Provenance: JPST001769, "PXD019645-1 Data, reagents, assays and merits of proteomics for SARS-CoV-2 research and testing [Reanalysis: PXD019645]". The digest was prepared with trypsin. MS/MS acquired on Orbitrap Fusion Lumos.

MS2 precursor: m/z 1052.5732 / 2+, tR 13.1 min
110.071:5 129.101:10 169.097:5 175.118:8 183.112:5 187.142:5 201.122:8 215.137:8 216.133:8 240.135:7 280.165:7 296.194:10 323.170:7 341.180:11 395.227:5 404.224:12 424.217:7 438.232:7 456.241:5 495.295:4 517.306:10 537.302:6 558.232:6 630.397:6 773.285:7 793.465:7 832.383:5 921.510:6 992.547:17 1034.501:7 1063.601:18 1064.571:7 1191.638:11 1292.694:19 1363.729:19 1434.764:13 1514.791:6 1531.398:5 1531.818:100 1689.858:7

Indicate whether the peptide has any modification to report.
No reportable modification.

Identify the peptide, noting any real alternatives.
VTITGTPAATQAAQYLITQR
Confidence: 99%

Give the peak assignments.
1531.818 = y14; 1363.729 = y12; 1292.694 = y11; 992.547 = y8; 1434.764 = y13; 404.224 = y3; 341.180 = internal TPAA; 1191.638 = y10; 296.194 = b3-H2O; 517.306 = y4; 201.122 = b2; 215.137 = internal TI; 175.118 = y1; 240.135 = internal PAA; 1514.791 = y14-NH3; 630.397 = y5; 921.510 = y7; 169.097 = internal PA; 183.112 = b2-H2O; 187.142 = internal TI-CO